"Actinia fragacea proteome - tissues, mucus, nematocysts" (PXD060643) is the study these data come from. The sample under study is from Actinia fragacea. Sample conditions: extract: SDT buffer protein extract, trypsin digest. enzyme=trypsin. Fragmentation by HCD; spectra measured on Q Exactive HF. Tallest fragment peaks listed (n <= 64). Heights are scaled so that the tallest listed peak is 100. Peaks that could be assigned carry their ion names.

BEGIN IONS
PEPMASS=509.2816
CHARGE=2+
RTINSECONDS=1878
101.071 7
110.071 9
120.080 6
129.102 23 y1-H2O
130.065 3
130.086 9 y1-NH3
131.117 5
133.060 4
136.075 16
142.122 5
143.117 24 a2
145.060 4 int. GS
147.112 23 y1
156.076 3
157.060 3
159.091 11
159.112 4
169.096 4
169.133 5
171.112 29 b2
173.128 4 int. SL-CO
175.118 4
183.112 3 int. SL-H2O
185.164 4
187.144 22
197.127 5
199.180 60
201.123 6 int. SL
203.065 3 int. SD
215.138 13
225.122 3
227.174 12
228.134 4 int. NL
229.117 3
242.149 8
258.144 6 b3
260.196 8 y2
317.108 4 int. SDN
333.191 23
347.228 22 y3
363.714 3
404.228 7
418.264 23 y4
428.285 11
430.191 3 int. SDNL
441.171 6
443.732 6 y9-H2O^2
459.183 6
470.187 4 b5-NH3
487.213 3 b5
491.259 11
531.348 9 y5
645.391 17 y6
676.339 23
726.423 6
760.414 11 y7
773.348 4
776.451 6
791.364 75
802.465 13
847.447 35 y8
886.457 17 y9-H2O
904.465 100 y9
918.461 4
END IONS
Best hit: LGSDNLASLK
ID confidence: near certain, 99%
Protein match: Hypoxanthine phosphoribosyltransferase (LOC116301733, A0A6P8IJT1)
Residues: 117-126
Precursor neutral mass: 1016.549 Da
Specificity: one end was not made by the enzyme
Order taken from the database: none